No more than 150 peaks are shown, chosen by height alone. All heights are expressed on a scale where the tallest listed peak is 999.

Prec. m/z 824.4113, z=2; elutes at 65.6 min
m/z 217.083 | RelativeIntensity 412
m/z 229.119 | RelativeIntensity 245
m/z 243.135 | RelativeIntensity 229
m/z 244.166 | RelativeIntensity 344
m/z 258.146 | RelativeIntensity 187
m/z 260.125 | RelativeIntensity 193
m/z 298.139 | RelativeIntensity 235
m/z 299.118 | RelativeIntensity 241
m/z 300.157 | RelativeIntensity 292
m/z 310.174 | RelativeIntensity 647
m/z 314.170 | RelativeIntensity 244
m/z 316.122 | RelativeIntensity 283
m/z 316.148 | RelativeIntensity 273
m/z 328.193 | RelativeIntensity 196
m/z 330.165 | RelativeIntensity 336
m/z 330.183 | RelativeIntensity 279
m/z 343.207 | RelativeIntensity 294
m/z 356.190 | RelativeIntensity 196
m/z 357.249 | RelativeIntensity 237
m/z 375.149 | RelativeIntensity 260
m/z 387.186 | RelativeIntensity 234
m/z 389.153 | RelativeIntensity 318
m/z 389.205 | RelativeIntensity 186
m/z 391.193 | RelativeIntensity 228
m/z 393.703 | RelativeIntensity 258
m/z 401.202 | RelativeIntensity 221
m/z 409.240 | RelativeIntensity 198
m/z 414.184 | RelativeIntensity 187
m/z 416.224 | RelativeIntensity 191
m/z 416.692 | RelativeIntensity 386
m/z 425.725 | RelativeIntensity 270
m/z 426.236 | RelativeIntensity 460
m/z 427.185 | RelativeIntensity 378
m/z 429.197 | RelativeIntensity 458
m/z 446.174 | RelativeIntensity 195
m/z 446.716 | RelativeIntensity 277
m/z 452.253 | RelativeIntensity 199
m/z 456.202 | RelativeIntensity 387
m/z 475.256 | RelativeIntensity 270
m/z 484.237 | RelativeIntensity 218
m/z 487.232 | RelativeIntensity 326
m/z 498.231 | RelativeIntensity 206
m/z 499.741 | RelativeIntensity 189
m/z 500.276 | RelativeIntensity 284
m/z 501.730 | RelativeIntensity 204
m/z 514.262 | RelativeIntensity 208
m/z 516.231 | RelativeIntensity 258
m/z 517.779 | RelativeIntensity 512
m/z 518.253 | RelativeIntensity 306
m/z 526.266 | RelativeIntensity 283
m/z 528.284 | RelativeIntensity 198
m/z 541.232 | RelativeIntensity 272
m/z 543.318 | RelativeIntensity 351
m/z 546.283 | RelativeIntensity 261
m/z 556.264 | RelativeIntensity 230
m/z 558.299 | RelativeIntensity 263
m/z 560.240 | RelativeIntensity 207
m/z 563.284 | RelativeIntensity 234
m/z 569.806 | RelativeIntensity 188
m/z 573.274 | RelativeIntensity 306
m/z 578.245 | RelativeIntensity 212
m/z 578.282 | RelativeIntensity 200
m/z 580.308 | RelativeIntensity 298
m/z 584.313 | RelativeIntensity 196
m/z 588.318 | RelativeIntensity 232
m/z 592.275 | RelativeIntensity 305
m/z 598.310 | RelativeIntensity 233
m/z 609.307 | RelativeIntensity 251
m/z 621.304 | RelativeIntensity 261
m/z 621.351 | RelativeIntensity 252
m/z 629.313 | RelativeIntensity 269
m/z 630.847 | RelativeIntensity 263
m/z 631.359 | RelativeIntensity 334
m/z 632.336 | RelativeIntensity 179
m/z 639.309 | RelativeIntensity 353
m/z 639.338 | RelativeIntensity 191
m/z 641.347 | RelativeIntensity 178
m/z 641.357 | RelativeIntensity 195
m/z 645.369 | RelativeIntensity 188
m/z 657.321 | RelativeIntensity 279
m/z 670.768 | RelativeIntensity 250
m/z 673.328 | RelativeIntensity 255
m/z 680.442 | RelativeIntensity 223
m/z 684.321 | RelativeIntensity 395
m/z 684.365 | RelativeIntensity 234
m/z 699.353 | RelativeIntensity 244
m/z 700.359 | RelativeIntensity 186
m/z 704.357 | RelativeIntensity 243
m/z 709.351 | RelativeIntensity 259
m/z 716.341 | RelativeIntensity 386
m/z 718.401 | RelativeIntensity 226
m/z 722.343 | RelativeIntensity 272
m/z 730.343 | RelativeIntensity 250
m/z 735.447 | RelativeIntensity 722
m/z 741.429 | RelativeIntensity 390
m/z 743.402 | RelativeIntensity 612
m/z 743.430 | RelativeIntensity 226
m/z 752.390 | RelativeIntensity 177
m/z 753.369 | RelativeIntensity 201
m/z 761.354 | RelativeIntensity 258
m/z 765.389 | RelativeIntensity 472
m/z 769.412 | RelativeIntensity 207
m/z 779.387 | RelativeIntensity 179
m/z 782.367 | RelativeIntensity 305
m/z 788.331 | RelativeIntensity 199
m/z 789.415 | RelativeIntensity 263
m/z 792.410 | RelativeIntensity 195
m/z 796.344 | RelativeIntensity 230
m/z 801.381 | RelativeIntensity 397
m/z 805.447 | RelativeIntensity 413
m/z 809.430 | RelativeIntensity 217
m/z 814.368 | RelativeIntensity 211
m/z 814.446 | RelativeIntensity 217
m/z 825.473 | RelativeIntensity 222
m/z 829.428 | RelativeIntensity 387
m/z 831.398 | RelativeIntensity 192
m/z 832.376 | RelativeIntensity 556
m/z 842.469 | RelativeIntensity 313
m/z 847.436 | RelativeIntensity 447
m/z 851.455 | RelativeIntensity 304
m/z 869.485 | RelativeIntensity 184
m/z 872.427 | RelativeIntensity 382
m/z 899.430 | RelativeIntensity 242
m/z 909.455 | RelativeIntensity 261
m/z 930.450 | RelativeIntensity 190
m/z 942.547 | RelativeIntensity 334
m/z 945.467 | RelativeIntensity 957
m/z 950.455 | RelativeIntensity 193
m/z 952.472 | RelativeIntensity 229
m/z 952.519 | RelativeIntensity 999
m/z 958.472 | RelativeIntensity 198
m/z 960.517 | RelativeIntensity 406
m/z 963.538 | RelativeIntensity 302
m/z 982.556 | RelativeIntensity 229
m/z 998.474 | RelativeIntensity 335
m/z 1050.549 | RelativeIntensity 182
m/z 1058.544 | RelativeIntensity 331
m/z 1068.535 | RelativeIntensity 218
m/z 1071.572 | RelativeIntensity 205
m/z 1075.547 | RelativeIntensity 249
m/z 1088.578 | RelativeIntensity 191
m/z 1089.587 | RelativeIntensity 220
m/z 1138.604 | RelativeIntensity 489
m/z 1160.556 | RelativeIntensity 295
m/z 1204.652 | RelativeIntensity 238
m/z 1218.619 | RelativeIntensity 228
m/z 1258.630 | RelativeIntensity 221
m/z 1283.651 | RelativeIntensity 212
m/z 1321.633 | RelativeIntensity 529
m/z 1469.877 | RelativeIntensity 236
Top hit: ADLEMQIESLKEEL
Match probability: 85%
Other candidates: none found
Formula: C70H118N16O27S | Share of listed intensity explained: 12% | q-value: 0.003 | Protein's organism: Homo sapiens | Measured neutral mass: 1646.808 Da
What each peak is: 631.359 [y5], 718.401 [y6], 847.436 [y7], 960.517 [y8], 1088.578 [y9], 300.157 [b3], 429.197 [b4], 560.240 [b5], 801.381 [b7], 1258.630 [b11], 243.135 [y2-H2O], 500.276 [y4-H2O], 829.428 [y7-H2O], 1071.572 [y9-NH3], 621.304 [b11-NH3++], 401.202 [a4], 1089.587 [y9 13C]

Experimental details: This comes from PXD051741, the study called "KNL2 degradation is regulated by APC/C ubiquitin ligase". Species of origin: Arabidopsis thaliana. Proteins were cut into peptides with trypsin. MS/MS acquired on maXis.